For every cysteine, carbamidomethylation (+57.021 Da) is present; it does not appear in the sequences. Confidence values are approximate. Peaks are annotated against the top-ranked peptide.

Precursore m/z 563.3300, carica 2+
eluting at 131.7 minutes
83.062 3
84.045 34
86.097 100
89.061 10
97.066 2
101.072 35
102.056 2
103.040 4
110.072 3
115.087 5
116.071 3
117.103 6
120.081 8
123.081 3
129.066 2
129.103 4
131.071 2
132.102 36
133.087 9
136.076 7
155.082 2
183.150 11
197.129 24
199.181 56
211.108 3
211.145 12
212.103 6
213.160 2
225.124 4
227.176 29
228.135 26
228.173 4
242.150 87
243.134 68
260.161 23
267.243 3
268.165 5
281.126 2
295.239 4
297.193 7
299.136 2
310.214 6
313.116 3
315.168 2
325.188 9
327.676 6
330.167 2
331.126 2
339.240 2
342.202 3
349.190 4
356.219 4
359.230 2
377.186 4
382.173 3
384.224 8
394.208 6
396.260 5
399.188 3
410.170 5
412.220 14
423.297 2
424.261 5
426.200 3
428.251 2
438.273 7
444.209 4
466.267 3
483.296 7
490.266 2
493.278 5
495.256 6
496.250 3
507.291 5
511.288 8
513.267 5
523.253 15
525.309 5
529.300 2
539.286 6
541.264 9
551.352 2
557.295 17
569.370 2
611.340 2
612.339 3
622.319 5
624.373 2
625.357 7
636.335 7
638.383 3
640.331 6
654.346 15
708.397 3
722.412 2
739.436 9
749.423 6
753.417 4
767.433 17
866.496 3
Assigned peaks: [(84.045, "imm E-H2O"), (86.097, "imm L/I"), (101.072, "imm Q"), (102.056, "imm E"), (132.102, "y1"), (155.082, "int. GP"), (183.150, "int. PL-CO"), (199.181, "a2"), (211.145, "int. PL"), (212.103, "int. GGP"), (213.160, "int. LV"), (227.176, "b2"), (228.135, "int. VQ"), (242.150, "y2-H2O"), (243.134, "y2-NH3"), (260.161, "y2"), (268.165, "int. GPL"), (299.136, "int. SGGP"), (310.214, "int. PLV"), (325.188, "int. GGPL"), (330.167, "int. LES"), (331.126, "int. ESGG"), (342.202, "y3-NH3"), (356.219, "b3"), (359.230, "y3"), (438.273, "int. PLVQ"), (529.300, "a6"), (539.286, "b6-H2O"), (557.295, "b6"), (569.370, "y5"), (636.335, "b7-H2O"), (654.346, "b7"), (739.436, "a8"), (749.423, "b8-H2O"), (753.417, "y8-NH3"), (767.433, "b8"), (866.496, "b9")]
Best hit: LLESGGPLVQL (almost certain, 99%)
PTMs: none; Elemental formula: C51H88N12O16; Bond coverage: 7 of 10; Cleavage: one end was not made by the enzyme; Order not fixed by the main ion series: S4-G6

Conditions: Proteins were subjected to digestion with trypsin. Spectra were recorded on Q Exactive HF using HCD fragmentation.